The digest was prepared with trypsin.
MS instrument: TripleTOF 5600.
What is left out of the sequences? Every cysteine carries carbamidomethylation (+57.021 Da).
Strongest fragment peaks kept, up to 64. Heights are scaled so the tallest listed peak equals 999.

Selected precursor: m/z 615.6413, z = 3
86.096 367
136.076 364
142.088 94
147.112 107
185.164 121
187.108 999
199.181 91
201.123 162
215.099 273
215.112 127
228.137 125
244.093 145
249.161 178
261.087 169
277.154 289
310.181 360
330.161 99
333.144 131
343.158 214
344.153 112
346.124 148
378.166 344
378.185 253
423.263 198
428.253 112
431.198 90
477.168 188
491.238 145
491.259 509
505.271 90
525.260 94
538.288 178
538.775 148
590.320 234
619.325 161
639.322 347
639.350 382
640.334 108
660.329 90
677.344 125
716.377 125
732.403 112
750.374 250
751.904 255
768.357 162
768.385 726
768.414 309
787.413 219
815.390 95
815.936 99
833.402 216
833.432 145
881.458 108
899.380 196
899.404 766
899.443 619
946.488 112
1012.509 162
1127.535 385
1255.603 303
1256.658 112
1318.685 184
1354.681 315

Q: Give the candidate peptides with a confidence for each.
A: {"DVYIVQDLMETDLYK": "99%"}

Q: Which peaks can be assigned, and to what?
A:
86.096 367 imm L/I
136.076 364 imm Y
142.088 94 unknown
147.112 107 y(1)
185.164 121 unknown
187.108 999 a(2)
199.181 91 unknown
201.123 162 unknown
215.099 273 b(2)
215.112 127 unknown
228.137 125 VQ internal
244.093 145 QD internal
249.161 178 YI-CO internal
261.087 169 unknown
277.154 289 YI internal
310.181 360 y(2)
330.161 99 unknown
333.144 131 unknown
343.158 214 unknown
344.153 112 unknown
346.124 148 ETD internal
378.166 344 b(3)
378.185 253 unknown
423.263 198 y(3)
428.253 112 unknown
431.198 90 unknown
477.168 188 METD internal
491.238 145 unknown
491.259 509 b(4)
505.271 90 unknown
525.260 94 unknown
538.288 178 y(4)
538.775 148 unknown
590.320 234 b(5)
619.325 161 unknown
639.322 347 y(5)
639.350 382 unknown
640.334 108 unknown
660.329 90 unknown
677.344 125 unknown
716.377 125 unknown
732.403 112 unknown
750.374 250 y(6)-H2O
751.904 255 unknown
768.357 162 unknown
768.385 726 y(6)
768.414 309 unknown
787.413 219 unknown
815.390 95 b(7)-H2O
815.936 99 unknown
833.402 216 b(7)
833.432 145 unknown
881.458 108 unknown
899.380 196 unknown
899.404 766 y(7)
899.443 619 unknown
946.488 112 b(8)
1012.509 162 y(8)
1127.535 385 y(9)
1255.603 303 y(10)
1256.658 112 unknown
1318.685 184 unknown
1354.681 315 y(11)

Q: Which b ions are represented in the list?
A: b2, b3, b4, b5, b7 and b8.

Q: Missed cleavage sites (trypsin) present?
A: No missed cleavages.

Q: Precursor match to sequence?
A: Compared with the calculated m/z (615.6377), the error amounts to +5.8 ppm.

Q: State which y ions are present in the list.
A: y1, y2, y3, y4, y5, y6, y7, y8, y9, y10 and y11.